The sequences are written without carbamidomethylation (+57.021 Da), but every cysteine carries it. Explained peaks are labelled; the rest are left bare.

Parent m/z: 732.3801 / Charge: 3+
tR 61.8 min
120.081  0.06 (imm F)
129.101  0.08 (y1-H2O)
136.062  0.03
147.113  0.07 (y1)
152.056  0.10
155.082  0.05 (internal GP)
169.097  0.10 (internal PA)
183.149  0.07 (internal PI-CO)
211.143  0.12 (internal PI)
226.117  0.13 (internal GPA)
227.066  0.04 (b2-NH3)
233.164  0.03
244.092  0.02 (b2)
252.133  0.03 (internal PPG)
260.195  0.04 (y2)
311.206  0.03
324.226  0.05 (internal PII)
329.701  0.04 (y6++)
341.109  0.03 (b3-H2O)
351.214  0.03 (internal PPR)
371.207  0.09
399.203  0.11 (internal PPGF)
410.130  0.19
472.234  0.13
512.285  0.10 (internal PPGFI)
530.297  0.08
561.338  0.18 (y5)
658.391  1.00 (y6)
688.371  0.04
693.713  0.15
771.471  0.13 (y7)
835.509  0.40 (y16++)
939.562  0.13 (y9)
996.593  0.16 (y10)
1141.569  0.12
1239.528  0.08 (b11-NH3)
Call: QDDS[Phospho]PPRPIIGPALPPGFIK
Confidence: 90%
Not ruled out: none
Modifications: phosphorylation on S4 | Chemical formula: C98H156N25O30P | Mass error: -0.1 ppm | Cleavages seen: 9 of 19 | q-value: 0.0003 | Taxon: Homo sapiens | Order not fixed by the main ion series: Q1-D2, D3-S4, P5-I10, P12-A13, P16-F18

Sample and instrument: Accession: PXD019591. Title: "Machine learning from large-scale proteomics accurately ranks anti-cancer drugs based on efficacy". Taxon: Homo sapiens. Sample details: material: cancer cell line. Proteins were digested with trypsin. Acquisition was done on Q Exactive Plus.